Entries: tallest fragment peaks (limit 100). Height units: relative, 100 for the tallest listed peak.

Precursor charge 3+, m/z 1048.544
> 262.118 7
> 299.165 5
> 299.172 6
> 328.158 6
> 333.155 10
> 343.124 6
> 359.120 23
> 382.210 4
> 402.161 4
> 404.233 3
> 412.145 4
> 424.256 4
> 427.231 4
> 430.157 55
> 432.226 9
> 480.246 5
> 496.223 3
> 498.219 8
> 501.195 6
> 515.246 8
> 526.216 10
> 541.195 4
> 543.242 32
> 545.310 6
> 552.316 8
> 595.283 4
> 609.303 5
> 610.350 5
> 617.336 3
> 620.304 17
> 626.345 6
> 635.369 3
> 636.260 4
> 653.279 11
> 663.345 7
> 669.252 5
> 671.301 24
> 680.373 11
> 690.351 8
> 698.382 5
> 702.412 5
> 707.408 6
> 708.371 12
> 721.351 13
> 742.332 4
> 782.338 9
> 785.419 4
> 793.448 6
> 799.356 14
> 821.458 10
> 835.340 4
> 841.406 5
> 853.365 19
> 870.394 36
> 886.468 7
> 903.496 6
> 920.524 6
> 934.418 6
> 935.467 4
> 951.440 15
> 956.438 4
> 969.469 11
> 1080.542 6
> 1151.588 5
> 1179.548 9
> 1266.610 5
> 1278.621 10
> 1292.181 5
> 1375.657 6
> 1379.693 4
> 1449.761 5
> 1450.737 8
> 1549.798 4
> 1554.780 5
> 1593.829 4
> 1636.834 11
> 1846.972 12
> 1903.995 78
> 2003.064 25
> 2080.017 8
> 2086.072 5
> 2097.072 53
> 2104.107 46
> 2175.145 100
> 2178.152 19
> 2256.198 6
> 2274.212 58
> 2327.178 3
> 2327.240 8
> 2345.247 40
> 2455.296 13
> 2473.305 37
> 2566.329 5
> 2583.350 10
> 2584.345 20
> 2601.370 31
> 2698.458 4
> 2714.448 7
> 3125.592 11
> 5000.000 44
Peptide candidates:
- DENALQQAVATVGPISVAIDAGHTSFQLYK - 0.99
Modified residues: none
Calculated monoisotopic mass: 3142.5935 Da
Matched intensity: 63%
Cleavages seen: 21 of 29
Fragment ions: 698.38: y5; 785.42: y6; 886.47: y7; 1080.54: y9; 1151.59: y10; 1266.61: y11; 1379.69: y12; 690.35: y12++; 1450.74: y13; 1549.80: y14; 1636.83: y15; 1846.97: y17; 1904.00: y18; 2003.06: y19; 2104.11: y20; 2175.15: y21; 2274.21: y22; 2345.25: y23; 2473.31: y24; 2601.37: y25; 2714.45: y26; 359.12: b3; 430.16: b4; 543.24: b5; 671.30: b6; 799.36: b7; 870.39: b8; 969.47: b9; 2256.20: y22-H2O; 2327.24: y23-H2O; 2455.30: y24-H2O; 2583.35: y25-H2O; 2584.35: y25-NH3; 1292.18: y25-H2O++; 412.15: b4-H2O; 526.22: b5-NH3; 782.34: b7-NH3; 853.37: b8-NH3; 402.16: a4; 515.25: a5; 299.17: int NAL; 427.23: int NALQ

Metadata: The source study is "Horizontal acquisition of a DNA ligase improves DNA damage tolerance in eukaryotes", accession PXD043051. The sample was prepared from Adineta vaga. Conditions of this sample: material: whole animal soluble protein extract. The protease here was trypsin. Instrument: timsTOF Pro.